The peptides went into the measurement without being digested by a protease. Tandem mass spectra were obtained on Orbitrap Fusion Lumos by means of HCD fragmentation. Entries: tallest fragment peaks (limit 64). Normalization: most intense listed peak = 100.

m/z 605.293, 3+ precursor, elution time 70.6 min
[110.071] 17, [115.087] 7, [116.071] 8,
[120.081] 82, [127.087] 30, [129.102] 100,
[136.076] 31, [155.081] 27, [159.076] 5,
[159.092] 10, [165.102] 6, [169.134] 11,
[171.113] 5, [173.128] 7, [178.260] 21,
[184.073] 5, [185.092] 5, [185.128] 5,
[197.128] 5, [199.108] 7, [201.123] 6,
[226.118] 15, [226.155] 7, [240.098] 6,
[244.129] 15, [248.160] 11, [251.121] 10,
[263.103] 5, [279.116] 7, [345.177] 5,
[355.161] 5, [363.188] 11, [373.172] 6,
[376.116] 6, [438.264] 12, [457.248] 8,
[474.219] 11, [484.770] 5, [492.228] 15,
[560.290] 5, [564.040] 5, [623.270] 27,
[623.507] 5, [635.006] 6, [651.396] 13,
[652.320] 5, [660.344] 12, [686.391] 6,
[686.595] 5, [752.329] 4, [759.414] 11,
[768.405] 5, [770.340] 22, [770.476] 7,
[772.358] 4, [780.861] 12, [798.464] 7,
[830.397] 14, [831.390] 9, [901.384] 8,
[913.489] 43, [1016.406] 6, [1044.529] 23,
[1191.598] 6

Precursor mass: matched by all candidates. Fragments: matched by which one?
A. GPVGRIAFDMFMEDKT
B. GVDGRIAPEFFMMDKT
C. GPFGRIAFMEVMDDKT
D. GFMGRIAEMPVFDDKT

The answer is GPVGRIAFDMFMEDKT, option A.

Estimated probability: 0.99
Peak assignments:
248.160  y2
363.188  y3
492.228  y4
623.270  y5
770.340  y6
901.384  y7
1016.406  y8
780.861  y13^2+
830.397  y14^2+
155.081  b2
651.396  b7
798.464  b8
913.489  b9
457.248  b9^2+
1044.529  b10
1191.598  b11
116.071  y2-NH3^2+
345.177  y3-H2O
474.219  y4-H2O
752.329  y6-H2O
127.087  a2
226.155  a3
169.134  PV-CO internal
185.128  IA internal
197.128  PV internal
244.129  DK internal
251.121  MF-CO internal
263.103  FD internal
279.116  MF internal
355.161  EDK-H2O internal
373.172  EDK internal
376.116  MED internal
120.081  Imm-F